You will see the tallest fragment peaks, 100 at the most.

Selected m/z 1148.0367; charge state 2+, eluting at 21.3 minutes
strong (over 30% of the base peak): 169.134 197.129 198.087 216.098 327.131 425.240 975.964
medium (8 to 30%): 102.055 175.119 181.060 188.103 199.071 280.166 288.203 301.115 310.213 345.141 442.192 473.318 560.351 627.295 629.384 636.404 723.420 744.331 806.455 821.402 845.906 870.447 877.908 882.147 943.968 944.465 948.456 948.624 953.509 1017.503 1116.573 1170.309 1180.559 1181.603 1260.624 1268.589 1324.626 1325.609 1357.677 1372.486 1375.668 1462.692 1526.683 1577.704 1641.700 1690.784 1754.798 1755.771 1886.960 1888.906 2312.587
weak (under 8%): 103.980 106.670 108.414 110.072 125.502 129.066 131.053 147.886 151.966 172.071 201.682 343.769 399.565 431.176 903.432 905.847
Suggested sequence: NTEPVLDSDGSYFM(ox)YSK(cam)LR, good, 90%
Modifications: oxidation on M14 and carbamidomethylation on K17
Molecular formula: C100H151N25O35S
Monoisotopic mass: 2294.0525 Da
Intensity explained: 56%
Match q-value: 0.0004
Residues the ladder does not order: N1-T2, S8-D9, G10-S11
Assigned peaks: 102.055 immonium E, 175.119 y1, 188.103 a2, 198.087 b2-18, 199.071 b2-17, 216.098 b2, 288.203 y2, 310.213 PVL internal, 327.131 b3-18, 345.141 b3, 425.240 PVLD internal, 431.176 LDSD internal, 442.192 b4, 473.318 y3, 560.351 y4, 627.295 PVLDSD internal, 723.420 y5, 806.455 y6-64, 845.906 y14-64(2+), 870.447 y6, 877.908 y14(2+), 943.968 y16-64(2+), 944.465 y16-64(2+) M+1, 975.964 y16(2+), 1017.503 y7, 1116.573 y8-64, 1180.559 y8, 1324.626 y10, 1375.668 y11-64, 1462.692 y12-64, 1526.683 y12, 1641.700 y13, 1754.798 y14

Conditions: enzyme=trypsin. Instrument: Q Exactive HF, HCD.